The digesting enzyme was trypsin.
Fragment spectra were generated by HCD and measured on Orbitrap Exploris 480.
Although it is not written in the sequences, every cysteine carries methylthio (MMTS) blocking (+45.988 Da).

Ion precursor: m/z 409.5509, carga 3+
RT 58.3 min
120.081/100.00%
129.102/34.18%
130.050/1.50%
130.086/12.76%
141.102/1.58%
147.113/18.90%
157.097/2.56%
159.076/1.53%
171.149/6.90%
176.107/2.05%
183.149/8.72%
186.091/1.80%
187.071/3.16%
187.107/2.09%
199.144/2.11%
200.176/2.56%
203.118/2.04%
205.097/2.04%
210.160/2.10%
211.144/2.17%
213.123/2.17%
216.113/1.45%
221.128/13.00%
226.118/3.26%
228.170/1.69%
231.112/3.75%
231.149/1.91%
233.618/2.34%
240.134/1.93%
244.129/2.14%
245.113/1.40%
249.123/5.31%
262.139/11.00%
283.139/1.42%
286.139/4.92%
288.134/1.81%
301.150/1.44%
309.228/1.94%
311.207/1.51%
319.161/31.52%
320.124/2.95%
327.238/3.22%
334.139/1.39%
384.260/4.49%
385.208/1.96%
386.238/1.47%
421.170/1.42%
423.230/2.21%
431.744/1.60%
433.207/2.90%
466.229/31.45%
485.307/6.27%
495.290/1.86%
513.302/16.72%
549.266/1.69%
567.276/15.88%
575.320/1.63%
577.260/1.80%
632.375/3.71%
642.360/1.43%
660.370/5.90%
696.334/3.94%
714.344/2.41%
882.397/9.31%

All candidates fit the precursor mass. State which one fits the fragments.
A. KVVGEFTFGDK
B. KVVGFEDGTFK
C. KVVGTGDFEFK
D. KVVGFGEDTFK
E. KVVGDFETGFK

Option: A; peptide: KVVGEFTFGDK.

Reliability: 0.99
Peak assignments: y1 147.113, y2 262.139, y3 319.161, y4 466.229, y4 2+ 233.618, y5 567.276, y6 714.344, b2 228.170, b3 327.238, b4 384.260, b5 513.302, b6 660.370, y1-H2O 129.102, y1-NH3 130.086, y2-H2O 244.129, y2-NH3 245.113, y3-H2O 301.150, y5-H2O 549.266, y6-H2O 696.334, y8-H2O 882.397, b2-H2O 210.160, b2-NH3 211.144, b3-H2O 309.228, b5-H2O 495.290, b6-H2O 642.360, a2 200.176, a5 485.307, a6 632.375, VG internal 157.097, GE-CO internal 159.076, VV-CO internal 171.149, GE internal 187.071, VV internal 199.144, FG internal 205.097, FT-CO internal 221.128, FT-H2O internal 231.112, FT internal 249.123, VGE internal 286.139, FGD internal 320.124, GEF internal 334.139, VVGE internal 385.208, TFGD internal 421.170, VGEF internal 433.207, imm F 120.081